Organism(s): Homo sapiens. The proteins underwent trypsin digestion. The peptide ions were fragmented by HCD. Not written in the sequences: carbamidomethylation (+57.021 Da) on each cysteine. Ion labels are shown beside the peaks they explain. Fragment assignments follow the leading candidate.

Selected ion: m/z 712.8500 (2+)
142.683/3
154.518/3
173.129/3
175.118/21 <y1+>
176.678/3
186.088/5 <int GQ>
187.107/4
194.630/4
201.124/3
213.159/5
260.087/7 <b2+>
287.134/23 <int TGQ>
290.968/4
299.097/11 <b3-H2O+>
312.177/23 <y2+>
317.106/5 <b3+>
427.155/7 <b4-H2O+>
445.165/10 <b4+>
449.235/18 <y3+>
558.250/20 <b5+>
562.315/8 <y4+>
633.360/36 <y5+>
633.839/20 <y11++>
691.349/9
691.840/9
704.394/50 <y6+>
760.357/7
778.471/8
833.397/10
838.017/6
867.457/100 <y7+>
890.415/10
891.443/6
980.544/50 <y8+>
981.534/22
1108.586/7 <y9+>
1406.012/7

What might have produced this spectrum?
(+43.01)-DTGQLYAALHHR
Est. probability: 0.90

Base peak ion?
The peak at m/z 867.457 is y7+: the last 7 residues (YAALHHR), charge 1+.

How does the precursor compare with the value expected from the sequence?
The theoretical m/z is 712.8551, which gives an error of -7.2 ppm.

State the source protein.
Ran-binding protein 3 (RANBP3, Q9H6Z4), residues 496 to 507.